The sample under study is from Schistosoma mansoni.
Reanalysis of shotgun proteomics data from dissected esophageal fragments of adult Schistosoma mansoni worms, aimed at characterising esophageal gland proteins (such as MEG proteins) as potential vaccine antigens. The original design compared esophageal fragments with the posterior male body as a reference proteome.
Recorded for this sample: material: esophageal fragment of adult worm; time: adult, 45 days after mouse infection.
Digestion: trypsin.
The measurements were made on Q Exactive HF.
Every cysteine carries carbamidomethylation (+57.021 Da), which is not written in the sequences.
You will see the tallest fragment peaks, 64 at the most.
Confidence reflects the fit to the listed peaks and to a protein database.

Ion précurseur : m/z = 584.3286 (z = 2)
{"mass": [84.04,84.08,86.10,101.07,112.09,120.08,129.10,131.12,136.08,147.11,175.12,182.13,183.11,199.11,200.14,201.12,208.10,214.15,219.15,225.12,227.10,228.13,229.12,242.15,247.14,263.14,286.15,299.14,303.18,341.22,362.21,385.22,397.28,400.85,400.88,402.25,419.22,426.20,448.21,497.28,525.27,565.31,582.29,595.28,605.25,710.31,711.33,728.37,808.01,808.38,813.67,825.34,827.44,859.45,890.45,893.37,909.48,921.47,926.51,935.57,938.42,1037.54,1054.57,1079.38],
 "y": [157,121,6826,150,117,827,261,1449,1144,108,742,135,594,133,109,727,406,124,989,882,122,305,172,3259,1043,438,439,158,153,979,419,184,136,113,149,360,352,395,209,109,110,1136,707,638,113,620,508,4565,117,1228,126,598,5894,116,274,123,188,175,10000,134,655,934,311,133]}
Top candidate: IQVVYYVQR
Assignment confidence: confident, 99%
Modified residues: none
Monoisotopic mass: 1166.6448 Da
Mass error: -1.8 ppm
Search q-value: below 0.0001
Peak labels: 84.04 immonium Q-NH3, 86.10 immonium L/I, 101.07 immonium Q, 112.09 immonium R-NH3, 136.08 immonium Y, 175.12 y1, 200.14 int QV-CO, 214.15 a2, 225.12 b2-NH3, 228.13 int QV, 242.15 b2, 263.14 int VY, 286.15 y2-NH3, 303.18 y2, 341.22 b3, 362.21 int VVY, 385.22 y3-NH3, 402.25 y3, 426.20 int VYY, 525.27 int VVYY, 565.31 y4, 728.37 y5, 827.44 y6, 909.48 y7-NH3, 926.51 y7, 1037.54 y8-NH3, 1054.57 y8
Further peaks fit a co-eluting peptide: EVLDDFSARD (2+), giving 229.12 b2, 448.21 y4, 595.28 y5, 710.31 y6, 825.34 y7, 938.42 y8